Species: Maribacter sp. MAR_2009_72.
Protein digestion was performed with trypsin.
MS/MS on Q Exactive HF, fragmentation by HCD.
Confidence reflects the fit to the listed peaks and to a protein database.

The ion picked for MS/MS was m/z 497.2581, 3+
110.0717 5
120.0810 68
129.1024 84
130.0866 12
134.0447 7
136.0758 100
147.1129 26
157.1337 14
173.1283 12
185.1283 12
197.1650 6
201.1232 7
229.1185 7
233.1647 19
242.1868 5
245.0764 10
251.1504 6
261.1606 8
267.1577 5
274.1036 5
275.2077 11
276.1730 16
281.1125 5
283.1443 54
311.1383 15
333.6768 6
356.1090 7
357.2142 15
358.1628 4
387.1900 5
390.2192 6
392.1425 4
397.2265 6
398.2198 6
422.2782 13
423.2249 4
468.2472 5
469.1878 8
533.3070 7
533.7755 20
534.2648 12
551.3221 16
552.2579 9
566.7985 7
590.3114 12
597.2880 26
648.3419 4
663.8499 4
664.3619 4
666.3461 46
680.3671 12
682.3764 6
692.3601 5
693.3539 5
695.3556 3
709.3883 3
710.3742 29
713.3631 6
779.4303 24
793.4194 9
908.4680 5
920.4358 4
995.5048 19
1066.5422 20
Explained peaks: Imm-F 120.0810; y1-18 129.1024; y1-17 130.0866; Imm-Y 136.0758; y1 147.1129; int(IA-28) 157.1337; int(IA) 185.1283; int(DI-28) 201.1232; int(DI) 229.1185; int(FI-28) 233.1647; int(IK) 242.1868; int(FI) 261.1606; int(ASD) 274.1036; a2 283.1443; b2 311.1383; int(DIK) 357.2142; int(IASD) 387.1900; y6(2+) 397.2265; y3 423.2249; y9(2+) 533.7755; y4 552.2579; y10(2+) 590.3114; y11(2+) 663.8499; y5 680.3671; y7 908.4680; y8 995.5048; y9 1066.5422
Proposed peptide: YFIASDIKEFEK
Assignment confidence: firm, 99%
Mass error: +1.6 ppm; Measured neutral mass: 1488.752 Da